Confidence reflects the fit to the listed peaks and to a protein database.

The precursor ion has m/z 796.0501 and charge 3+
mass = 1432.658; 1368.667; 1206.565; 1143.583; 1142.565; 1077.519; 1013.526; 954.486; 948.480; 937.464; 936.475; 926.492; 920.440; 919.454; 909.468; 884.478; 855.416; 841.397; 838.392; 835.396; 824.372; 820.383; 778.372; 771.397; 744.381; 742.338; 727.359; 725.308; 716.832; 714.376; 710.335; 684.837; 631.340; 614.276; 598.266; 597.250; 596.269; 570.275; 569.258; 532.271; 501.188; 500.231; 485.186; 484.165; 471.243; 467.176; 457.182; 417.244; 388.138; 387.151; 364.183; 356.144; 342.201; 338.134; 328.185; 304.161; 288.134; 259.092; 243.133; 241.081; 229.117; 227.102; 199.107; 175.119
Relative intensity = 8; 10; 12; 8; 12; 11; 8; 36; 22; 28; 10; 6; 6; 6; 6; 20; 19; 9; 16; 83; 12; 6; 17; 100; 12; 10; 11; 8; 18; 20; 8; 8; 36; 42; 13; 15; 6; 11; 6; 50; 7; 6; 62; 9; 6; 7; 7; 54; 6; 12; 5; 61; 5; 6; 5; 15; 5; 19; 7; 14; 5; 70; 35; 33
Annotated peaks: 175.119 [y1 +R], 304.161 [y2 +E], 417.244 [y3 +L], 532.271 [y4 +D], 631.340 [y5 +V], 778.372 [y6 +M(ox)], 835.396 [y7 +G], 948.480 [y8 +L], 1077.519 [y9 +E], 1206.565 [y10 +E], 1432.658 [y12 +PE], 716.832 [y12 2+], 500.231 [b5], 614.276 [b6 +N], 727.359 [b7 +L], 855.416 [b8 +Q], 954.486 [b9 +V], 714.376 [y6-CH4SO], 771.397 [y7-CH4SO], 884.478 [y8-CH4SO], 1013.526 [y9-CH4SO], 1142.565 [y10-CH4SO], 1368.667 [y12-CH4SO], 684.837 [y12-CH4SO 2+], 596.269 [b6-H2O], 597.250 [b6-NH3], 710.335 [b7-NH3], 838.392 [b8-NH3], 936.475 [b9-H2O], 937.464 [b9-NH3], 926.492 [a9], 199.107 [int. PE-CO], 227.102 [int. PE], 229.117 [int. DL], 241.081 [int. EE-H2O], 243.133 [int. EL], 259.092 [int. EE], 328.185 [int. VDL], 338.134 [int. PEE-H2O], 356.144 [int. PEE], 387.151 [int. PSSD], 485.186 [int. PEEE], 501.188 [int. PSSDN], 598.266 [int. PEEEL]
Likeliest peptide: LPSSDNLQVPEEELGM(ox)VDLER
Assignment confidence: 99%
Mods: oxidation on M16
Calculated monoisotopic mass: 2385.1370 Da
Share of listed intensity explained: 87%
Bonds covered: 15 of 20
Protein: Muscarinic acetylcholine receptor M3 (CHRM3, P20309)
Position in protein: 383-403

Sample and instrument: Species: Homo sapiens. The protease used was trypsin. Dissociation method: HCD.